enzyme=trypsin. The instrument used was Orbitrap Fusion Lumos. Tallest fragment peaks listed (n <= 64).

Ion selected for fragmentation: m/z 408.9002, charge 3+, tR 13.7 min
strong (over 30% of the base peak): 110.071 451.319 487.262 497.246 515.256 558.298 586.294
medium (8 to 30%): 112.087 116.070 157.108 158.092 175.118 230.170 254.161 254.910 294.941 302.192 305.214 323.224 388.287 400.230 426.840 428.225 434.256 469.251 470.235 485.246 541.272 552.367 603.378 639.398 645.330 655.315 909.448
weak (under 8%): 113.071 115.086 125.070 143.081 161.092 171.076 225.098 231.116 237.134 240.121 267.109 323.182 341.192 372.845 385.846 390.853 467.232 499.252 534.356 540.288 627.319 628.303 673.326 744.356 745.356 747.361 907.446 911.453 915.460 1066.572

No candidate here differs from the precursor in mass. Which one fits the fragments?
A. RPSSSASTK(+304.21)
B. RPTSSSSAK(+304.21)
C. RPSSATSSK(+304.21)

Select A (RPSSSASTK(+304.21)). b and y ions matched in the spectrum: 9 for A, 2 for B and 4 for C.

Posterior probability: 0.99
Fragment assignments:
| m/z | ion |
|---|---|
| 112.087 | Imm-R-17 |
| 237.134 | b2-17 |
| 254.161 | b2 |
| 305.214 | whole tag |
| 323.182 | b3-18 |
| 341.192 | b3 |
| 400.230 | a4 |
| 428.225 | b4 |
| 451.319 | y1 |
| 487.262 | a5 |
| 497.246 | b5-18 |
| 515.256 | b5 |
| 534.356 | y2-18 |
| 552.367 | y2 |
| 558.298 | a6 |
| 586.294 | b6 |
| 639.398 | y3 |
| 645.330 | a7 |
| 655.315 | b7-18 |
| 673.326 | b7 |